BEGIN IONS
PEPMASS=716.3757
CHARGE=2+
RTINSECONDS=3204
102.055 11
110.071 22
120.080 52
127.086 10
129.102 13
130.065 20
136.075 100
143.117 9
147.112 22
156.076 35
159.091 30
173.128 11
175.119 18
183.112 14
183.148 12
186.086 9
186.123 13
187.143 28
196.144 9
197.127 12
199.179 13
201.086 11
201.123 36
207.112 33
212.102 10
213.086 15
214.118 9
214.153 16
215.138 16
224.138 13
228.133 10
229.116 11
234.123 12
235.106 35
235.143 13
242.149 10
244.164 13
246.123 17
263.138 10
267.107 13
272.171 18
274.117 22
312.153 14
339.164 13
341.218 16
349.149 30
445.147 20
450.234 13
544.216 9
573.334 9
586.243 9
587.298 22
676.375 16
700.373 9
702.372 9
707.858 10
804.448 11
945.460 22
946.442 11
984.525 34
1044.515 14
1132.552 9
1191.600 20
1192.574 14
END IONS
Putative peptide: YANVGNLLHTAMK
ID confidence: 99%
PTMs: none
Precursor mass error: +2.0 ppm
Share of listed intensity explained: 31%
Bond coverage: 7 of 12
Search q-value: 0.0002
Taxon: Homo sapiens
Residues the ladder does not order: Y1-A2, G5-L7, T10-M12
Fragment matches:
y1 +K: 147.112
y4 +TAM: 450.234
y5 +H: 587.298
y6 +L: 700.373
y9 +GNL: 984.525
b2 +YA: 235.106
b3 +N: 349.149
y1-H2O: 129.102
a2: 207.112
p-NH3^2: 707.858
internal NLL: 341.218
immonium H: 110.071
immonium Y: 136.075

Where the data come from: organism=Homo sapiens. Recorded for this sample: material: saliva. The proteins underwent trypsin digestion. Peptides were fragmented with HCD and the spectra were recorded on Q Exactive.